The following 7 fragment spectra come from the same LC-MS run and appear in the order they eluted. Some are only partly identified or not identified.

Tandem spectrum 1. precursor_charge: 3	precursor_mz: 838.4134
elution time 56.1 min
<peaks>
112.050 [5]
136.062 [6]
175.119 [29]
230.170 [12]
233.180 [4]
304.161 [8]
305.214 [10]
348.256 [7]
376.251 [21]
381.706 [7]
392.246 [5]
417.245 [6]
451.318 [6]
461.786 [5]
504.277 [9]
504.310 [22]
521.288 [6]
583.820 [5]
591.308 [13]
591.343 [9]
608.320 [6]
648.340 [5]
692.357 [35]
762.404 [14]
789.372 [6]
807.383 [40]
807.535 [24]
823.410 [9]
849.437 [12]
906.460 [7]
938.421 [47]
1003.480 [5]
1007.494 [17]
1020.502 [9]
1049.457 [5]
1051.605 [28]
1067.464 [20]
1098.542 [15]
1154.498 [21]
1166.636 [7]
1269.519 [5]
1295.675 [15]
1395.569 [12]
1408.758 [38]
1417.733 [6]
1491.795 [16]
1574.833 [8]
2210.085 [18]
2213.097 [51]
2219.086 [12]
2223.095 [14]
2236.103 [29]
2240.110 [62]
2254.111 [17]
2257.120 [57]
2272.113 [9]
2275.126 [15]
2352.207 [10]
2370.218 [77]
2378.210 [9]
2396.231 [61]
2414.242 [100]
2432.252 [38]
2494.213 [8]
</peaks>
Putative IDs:
1. (+304.21)-SESTNTT(+79.97)IEDEDTK(+304.21)VR: 60%
2. (+304.21)-SESTNT(+79.97)TIEDEDTK(+304.21)VR: 30%
3. (+304.21)-SEST(+79.97)NTTIEDEDTK(+304.21)VR: 5%
Localization is not certain.
Protein: Calcium/calmodulin-dependent protein kinase type II subunit alpha (Camk2a, P11275); Observed mass: 2512.218 Da
Fragment annotation, taking the likeliest candidate: 175.119 y1; 807.535 y4; 461.786 y5(2+); 1051.605 y6; 1166.636 y7; 583.820 y7(2+); 1295.675 y8; 648.340 y8(2+); 1408.758 y9; 392.246 b1; 521.288 b2; 608.320 b3; 823.410 b5; 1491.795 y10-H3PO4; 1007.494 b7-H3PO4; 305.214 tag ion

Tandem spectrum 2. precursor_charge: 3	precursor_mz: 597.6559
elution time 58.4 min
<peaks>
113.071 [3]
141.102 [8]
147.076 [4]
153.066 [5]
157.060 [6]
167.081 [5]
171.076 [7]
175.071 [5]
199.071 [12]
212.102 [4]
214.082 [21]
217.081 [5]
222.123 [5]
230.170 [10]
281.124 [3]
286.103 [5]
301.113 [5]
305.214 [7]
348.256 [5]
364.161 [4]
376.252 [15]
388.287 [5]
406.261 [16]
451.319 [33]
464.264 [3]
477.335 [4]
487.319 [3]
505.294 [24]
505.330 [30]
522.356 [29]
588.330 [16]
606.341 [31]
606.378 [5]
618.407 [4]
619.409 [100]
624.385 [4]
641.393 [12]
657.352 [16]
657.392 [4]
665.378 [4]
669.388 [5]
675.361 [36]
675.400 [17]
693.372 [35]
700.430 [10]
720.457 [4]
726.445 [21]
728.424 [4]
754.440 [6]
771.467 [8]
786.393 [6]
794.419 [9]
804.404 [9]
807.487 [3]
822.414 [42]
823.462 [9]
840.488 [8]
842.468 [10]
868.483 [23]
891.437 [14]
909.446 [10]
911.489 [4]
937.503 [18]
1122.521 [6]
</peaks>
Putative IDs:
1. (+304.21)-TVTS(+79.97)PNSTPAK(+304.21): 98%
Precursor mass error: -0.8 ppm; Explained intensity: 31%; Protein: Clathrin coat assembly protein AP180 (Snap91, Q05140); Observed mass: 1789.946 Da
Fragment annotation: 451.319 y1; 522.356 y2; 619.409 y3; 720.457 y4; 807.487 y5; 406.261 b1; 505.330 b2; 606.378 b3; 487.319 b2-H2O; 675.400 b4-H3PO4; 477.335 a2; 305.214 tag ion

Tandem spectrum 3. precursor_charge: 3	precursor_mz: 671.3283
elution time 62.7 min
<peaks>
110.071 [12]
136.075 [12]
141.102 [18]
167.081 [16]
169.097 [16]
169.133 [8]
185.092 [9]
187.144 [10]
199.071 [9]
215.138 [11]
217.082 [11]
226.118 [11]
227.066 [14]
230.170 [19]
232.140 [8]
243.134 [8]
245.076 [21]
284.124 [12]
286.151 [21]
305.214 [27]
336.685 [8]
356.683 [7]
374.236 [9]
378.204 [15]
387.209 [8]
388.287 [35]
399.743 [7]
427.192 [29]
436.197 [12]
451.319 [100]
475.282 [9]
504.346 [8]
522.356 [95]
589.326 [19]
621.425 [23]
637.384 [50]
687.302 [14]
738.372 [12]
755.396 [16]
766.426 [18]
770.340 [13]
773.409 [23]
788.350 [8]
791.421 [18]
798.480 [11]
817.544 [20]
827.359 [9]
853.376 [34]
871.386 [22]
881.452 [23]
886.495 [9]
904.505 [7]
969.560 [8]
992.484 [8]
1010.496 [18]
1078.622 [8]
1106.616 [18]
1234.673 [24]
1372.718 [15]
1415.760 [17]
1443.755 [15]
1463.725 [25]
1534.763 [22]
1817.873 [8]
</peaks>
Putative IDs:
1. (+304.21)-S(+79.97)TNTTIEDEDAK(+304.21): 80%
2. (+304.21)-ST(+79.97)NTTIEDEDAK(+304.21): 20%
Localization is not certain.
Protein: Calcium/calmodulin-dependent protein kinase type II subunit beta (Camk2b, P08413); Observed mass: 2010.963 Da
Fragment annotation, taking the likeliest candidate: 451.319 y1; 522.356 y2; 637.384 y3; 766.426 y4; 881.452 y5; 1010.496 y6; 687.302 b3; 788.350 b4; 504.346 y2-H2O; 992.484 y6-H2O; 475.282 b2-H3PO4; 589.326 b3-H3PO4; 770.340 b4-H2O; 791.421 b5-H3PO4; 871.386 b5-H2O; 904.505 b6-H3PO4; 305.214 tag ion

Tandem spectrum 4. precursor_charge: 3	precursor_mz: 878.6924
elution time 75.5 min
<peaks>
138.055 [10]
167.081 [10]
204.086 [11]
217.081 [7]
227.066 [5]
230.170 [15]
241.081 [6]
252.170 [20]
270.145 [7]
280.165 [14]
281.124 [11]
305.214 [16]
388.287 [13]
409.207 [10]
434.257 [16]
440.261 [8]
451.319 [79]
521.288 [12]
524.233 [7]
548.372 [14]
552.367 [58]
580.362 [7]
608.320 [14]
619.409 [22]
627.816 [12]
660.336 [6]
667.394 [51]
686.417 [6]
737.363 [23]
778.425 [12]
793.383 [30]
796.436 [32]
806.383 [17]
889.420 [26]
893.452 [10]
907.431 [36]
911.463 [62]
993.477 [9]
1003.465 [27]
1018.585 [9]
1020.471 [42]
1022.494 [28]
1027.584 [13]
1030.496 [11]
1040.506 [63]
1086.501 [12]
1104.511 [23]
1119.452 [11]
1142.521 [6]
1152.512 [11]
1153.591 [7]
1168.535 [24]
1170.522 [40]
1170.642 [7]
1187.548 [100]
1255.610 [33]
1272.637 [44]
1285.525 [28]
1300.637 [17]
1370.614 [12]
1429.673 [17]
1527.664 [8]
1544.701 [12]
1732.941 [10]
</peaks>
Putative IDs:
1. (+304.21)-ESSES(+79.97)TNT(+79.97)T(+79.97)IEDEDTK(+304.21): 90%
2. (+304.21)-ESSEST(+79.97)NT(+79.97)T(+79.97)IEDEDTK(+304.21): 5%
Localization is not certain.
Precursor mass error: -0.6 ppm; Explained intensity: 41%; Protein: Calcium/calmodulin-dependent protein kinase type II subunit alpha (Camk2a, P11275); Observed mass: 2633.055 Da
Fragment annotation, taking the likeliest candidate: 451.319 y1; 552.367 y2; 667.394 y3; 796.436 y4; 911.463 y5; 1040.506 y6; 1153.591 y7; 434.257 b1; 521.288 b2; 608.320 b3; 737.363 b4; 1119.452 b7; 778.425 y4-H2O; 893.452 y5-H2O; 1022.494 y6-H2O; 806.383 b5-H3PO4; 907.431 b6-H3PO4; 305.214 tag ion

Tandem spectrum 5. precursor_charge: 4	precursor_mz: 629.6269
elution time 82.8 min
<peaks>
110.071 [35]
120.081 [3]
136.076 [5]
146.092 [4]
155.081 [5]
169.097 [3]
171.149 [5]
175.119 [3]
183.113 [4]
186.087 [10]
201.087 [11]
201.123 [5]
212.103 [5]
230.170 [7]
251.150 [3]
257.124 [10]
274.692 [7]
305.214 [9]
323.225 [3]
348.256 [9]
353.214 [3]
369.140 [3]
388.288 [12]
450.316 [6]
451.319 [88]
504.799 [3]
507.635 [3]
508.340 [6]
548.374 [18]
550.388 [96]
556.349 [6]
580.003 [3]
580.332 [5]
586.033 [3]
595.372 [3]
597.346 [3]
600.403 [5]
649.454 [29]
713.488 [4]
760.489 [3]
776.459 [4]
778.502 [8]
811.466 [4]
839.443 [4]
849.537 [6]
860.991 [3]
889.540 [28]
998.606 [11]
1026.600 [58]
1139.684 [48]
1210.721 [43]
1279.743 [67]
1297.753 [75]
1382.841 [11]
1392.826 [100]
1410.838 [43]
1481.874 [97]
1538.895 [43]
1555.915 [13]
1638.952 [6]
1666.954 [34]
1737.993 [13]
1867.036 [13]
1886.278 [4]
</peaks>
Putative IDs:
1. K(+304.21)GNTALHIASLAGQAEVVK(+304.21): 99%
Precursor mass error: +0.2 ppm; Explained intensity: 87%; Observed mass: 2514.478 Da
Fragment annotation: 451.319 y1; 550.388 y2; 649.454 y3; 778.502 y4; 849.537 y5; 353.214 b4(2+); 776.459 b5; 889.540 b6; 1026.600 b7; 1139.684 b8; 1210.721 b9; 1297.753 b10; 1410.838 b11; 1481.874 b12; 1538.895 b13; 1666.954 b14; 1737.993 b15; 580.003 b15(3+); 1867.036 b16; 760.489 y4-H2O; 504.799 b7-H2O(2+); 597.346 b9-NH3(2+); 1279.743 b10-H2O; 1392.826 b11-H2O; 860.991 b15-NH3(2+); 998.606 a7; 1382.841 a11; 1638.952 a14; 183.113 int(SL-H2O); 186.087 int(GQ); 201.087 int(AE); 201.123 int(SL); 251.150 int(LH); 257.124 int(AGQ); 110.071 immonium H; 305.214 tag ion; 580.332 b15(3+) isotope

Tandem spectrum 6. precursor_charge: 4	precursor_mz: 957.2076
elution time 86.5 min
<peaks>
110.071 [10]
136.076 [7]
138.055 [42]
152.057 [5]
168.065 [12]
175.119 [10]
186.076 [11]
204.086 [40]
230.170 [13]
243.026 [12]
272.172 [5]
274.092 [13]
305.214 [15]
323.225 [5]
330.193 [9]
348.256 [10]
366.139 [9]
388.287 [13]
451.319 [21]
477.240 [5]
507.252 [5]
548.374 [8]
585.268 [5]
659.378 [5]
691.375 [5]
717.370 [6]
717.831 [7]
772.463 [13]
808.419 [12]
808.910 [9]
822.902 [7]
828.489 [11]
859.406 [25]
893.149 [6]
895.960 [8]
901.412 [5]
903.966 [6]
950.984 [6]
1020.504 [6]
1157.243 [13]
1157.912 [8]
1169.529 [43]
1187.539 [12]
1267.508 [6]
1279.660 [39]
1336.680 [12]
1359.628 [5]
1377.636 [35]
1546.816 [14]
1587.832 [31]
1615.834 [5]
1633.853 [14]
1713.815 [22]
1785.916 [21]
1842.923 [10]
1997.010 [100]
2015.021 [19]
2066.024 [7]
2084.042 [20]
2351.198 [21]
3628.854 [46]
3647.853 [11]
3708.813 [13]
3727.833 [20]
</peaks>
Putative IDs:
1. (+304.21)-RES(+79.97)LTSFGN(+0.98)GPLSPGGPSK(+304.21)PGGGGGGPGS(+79.97)GSTSR: 90%
Precursor mass error: -0.1 ppm; Explained intensity: 49%; Protein: Inositol 1,4,5-trisphosphate-gated calcium channel ITPR1 (Itpr1, P29994); Observed mass: 3824.801 Da
Fragment annotation: 175.119 y1; 507.252 y5; 366.139 y7(2+); 1267.508 y15; 1377.636 b9; 717.831 b10(2+); 822.902 b12(2+); 901.412 y11-H3PO4; 1169.529 y15-H3PO4; 585.268 y15-H3PO4(2+); 1785.916 y18-H3PO4; 1842.923 y19-H3PO4; 1997.010 y21-H3PO4; 2084.042 y22-H3PO4; 2351.198 y25-H3PO4; 659.378 b3-H3PO4; 330.193 b3-H3PO4(2+); 772.463 b4-H3PO4; 477.240 b5-H2O(2+); 1279.660 b9-H3PO4; 1359.628 b9-H2O; 1336.680 b10-H3PO4; 717.370 b11-H3PO4(2+); 1546.816 b12-H3PO4; 1633.853 b13-H3PO4; 1713.815 b13-H2O; 828.489 int(PGGPSK(+304.21)); 305.214 tag ion

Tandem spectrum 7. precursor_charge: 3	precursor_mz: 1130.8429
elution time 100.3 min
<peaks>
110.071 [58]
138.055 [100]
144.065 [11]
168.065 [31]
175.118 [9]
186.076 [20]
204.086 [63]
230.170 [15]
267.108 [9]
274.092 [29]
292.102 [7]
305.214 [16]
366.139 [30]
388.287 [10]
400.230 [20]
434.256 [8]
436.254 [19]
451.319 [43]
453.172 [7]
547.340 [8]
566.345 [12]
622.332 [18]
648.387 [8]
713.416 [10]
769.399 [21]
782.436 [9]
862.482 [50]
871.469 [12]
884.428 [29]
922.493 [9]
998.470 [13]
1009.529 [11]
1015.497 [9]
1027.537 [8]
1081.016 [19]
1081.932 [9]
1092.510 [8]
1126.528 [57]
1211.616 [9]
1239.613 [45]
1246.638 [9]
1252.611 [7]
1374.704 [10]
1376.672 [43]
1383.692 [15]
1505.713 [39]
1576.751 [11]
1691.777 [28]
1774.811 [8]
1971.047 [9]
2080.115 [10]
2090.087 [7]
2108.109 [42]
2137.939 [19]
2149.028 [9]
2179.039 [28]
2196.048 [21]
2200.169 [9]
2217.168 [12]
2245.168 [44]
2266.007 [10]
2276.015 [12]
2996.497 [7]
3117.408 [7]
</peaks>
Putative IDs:
1. (+304.21)-MWFDNQIHEADTTEDQSGTS(+79.97)FDK(+304.21): 80%
2. (+304.21)-MWFDNQIHEADTTEDQS(+79.97)GTSFDK(+304.21): 10%
3. (+304.21)-MWFDNQIHEADTTEDQSGT(+79.97)SFDK(+304.21): 10%
Localization is not certain.
Protein: Sodium/potassium-transporting ATPase subunit alpha-3 (Atp1a3, P06687); Observed mass: 3389.507 Da
Fragment annotation, taking the likeliest candidate: 451.319 y1; 566.345 y2; 713.416 y3; 436.254 b1; 622.332 b2; 769.399 b3; 884.428 b4; 998.470 b5; 1126.528 b6; 1239.613 b7; 1376.672 b8; 1505.713 b9; 1576.751 b10; 1691.777 b11; 2137.939 b15; 2266.007 b16; 782.436 y4-H3PO4; 1027.537 y7-H3PO4; 1774.811 b12-H2O; 1211.616 a7; 453.172 int(HEAD); 110.071 immonium H; 305.214 tag ion

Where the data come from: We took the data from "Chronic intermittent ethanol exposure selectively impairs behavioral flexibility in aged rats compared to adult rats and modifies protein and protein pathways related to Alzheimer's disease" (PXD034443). Organism of origin: Rattus norvegicus. Proteins were subjected to digestion with trypsin. Data acquired on Q Exactive HF.